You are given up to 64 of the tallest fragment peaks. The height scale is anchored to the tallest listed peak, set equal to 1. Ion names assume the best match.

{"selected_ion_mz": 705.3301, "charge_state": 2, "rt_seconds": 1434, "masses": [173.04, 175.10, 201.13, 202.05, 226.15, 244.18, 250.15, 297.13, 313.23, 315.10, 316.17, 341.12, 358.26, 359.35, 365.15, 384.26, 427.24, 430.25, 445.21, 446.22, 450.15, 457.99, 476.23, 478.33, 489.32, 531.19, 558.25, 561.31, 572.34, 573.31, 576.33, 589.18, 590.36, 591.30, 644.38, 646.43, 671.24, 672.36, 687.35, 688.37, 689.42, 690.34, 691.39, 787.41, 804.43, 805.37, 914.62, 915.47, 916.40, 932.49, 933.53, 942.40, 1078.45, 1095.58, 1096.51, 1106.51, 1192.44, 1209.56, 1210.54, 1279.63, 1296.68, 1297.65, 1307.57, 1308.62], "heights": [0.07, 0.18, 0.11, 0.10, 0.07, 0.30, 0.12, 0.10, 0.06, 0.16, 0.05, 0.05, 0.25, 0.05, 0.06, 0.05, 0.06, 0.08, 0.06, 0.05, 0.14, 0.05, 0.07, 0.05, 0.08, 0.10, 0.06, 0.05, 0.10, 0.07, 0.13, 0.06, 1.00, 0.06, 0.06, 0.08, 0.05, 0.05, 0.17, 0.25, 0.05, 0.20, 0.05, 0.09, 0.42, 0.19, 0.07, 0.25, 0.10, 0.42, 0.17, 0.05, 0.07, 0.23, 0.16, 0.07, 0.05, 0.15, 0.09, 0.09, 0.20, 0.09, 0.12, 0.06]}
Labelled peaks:
m/z 244.18: y2 +PK
m/z 358.26: y3 +N
m/z 489.32: y4 +M
m/z 576.33: y5 +S
m/z 690.34: y6 +N
m/z 804.43: y7 +N
m/z 932.49: y8 +Q
m/z 1095.58: y9 +Y
m/z 1209.56: y10 +N
m/z 1296.68: y11 +S
m/z 201.13: b2 +IS
m/z 315.10: b3 +N
m/z 478.33: b4 +Y
m/z 226.15: y2-H2O
m/z 558.25: y5-H2O
m/z 787.41: y7-NH3
m/z 915.47: y8-NH3
m/z 1078.45: y9-NH3
m/z 1279.63: y11-NH3
m/z 297.13: b3-H2O
m/z 589.18: b5-NH3
m/z 173.04: a2
m/z 359.35: y3+i
m/z 691.39: y6+i
m/z 805.37: y7+i
m/z 916.40: y8-NH3+i
m/z 933.53: y8+i
m/z 1096.51: y9+i
m/z 1210.54: y10+i
m/z 1297.65: y11+i
Putative peptide: ISNYQNNSMNPK 99%
Molecular formula: C58H92N18O21S
Theoretical neutral mass: 1408.6405 Da
Error: +3.6 ppm
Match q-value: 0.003
Observed mass: 1408.646 Da
Order not shown by the fragments: P11-K12

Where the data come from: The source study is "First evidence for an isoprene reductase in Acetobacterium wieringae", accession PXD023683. Conditions of this sample: organism: enrichment culture (Acetobacterium wieringae and Comamonas sp.); material: cells; medium: H2/bicarbonate minimal medium; treatment: no isoprene; time: 10 days. Proteins were digested with trypsin. Data were collected with HCD fragmentation on Orbitrap Fusion Lumos. Fragments were measured at unit resolution, so match them within 0.5 m/z.